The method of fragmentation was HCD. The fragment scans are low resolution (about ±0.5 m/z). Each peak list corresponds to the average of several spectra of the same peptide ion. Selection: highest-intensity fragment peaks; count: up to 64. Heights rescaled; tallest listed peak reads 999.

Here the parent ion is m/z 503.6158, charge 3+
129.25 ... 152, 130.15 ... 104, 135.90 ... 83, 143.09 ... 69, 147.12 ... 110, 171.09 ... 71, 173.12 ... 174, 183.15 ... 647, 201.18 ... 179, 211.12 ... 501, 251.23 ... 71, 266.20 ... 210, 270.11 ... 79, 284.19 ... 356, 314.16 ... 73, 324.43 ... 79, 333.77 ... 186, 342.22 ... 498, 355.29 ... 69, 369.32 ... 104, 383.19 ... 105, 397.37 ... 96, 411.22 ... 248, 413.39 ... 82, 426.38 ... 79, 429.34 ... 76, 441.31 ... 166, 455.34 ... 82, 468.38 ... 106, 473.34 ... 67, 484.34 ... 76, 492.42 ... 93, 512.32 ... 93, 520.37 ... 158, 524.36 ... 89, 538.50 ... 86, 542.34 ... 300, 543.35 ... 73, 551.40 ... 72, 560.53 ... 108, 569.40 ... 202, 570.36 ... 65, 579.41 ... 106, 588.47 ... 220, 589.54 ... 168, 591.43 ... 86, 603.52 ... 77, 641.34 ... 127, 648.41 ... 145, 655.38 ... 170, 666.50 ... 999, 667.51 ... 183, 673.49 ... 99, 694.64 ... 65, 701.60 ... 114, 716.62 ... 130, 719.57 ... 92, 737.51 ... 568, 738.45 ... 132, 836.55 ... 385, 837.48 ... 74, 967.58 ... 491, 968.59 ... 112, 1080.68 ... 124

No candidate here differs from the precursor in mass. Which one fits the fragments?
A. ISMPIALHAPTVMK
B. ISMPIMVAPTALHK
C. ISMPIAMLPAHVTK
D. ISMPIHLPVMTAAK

B.

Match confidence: confident, 99%
Peak labels:
666.50  y6
183.15  b2-H2O
737.51  y7
967.58  y9
836.55  y8
284.19  y2
542.34  b5
411.22  b4-H2O
266.20  y2-H2O
569.40  y5
333.77  y6^2
667.51  y6 iso1
201.18  b2
173.12  a2
648.41  y6-H2O
738.45  y7 iso1
1080.68  y10
968.59  y9 iso1
147.12  y1
468.38  y4
369.32  y7^2
397.37  y3
512.32  b10-H2O^2
524.36  b5-H2O
413.39  b8-H2O^2
484.34  y9^2
429.34  b4
837.48  y8 iso1
543.35  b5 iso1
314.16  b3-H2O
551.40  y5-H2O
570.36  y5 iso1